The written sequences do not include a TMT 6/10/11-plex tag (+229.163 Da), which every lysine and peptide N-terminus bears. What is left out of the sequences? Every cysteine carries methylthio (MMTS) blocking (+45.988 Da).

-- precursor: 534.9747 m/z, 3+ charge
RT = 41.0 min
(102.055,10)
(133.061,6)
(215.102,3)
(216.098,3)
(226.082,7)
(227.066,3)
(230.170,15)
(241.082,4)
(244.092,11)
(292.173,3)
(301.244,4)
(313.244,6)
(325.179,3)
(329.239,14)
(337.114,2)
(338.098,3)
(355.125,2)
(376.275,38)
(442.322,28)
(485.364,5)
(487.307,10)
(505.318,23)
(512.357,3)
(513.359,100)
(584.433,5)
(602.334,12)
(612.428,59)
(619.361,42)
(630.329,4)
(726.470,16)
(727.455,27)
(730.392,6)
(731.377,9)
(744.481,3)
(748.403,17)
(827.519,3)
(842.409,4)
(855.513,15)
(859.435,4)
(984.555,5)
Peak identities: 513.359 b3; 612.428 b4; 619.361 y3; 376.275 y1; 442.322 b2; 505.318 y2; 748.403 y4; 726.470 b5; 855.513 b6; 230.170 tag ion; 329.239 b1; 602.334 y3-17; 244.092 internal-NQ(+0.98); 487.307 y2-18; 102.055 E immonium; 731.377 y4-17; 730.392 y4-18; 584.433 a4; 984.555 b7; 485.364 a3; 301.244 a1; 859.435 y5-18; 827.519 a6; 216.098 internal-NQ(+0.98)-28
Best hit: VLAVNQ(+0.98)ENEK 60%; or VLAVN(+0.98)QENEK 40%
Positional isomers that this scan does not fully resolve.
Measured neutral mass: 1601.902 Da

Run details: Taxonomy: Mus musculus. Sample conditions: strain: C57BL/6J; material: quadriceps muscle; extract: TiO2 phosphopeptide enrichment (acetyl-lysine flow-through); sex: female; mixed groups: young, aged, aged + Corylin, pooled reference. Cleavage enzyme: trypsin. Data acquired on Orbitrap Fusion Lumos.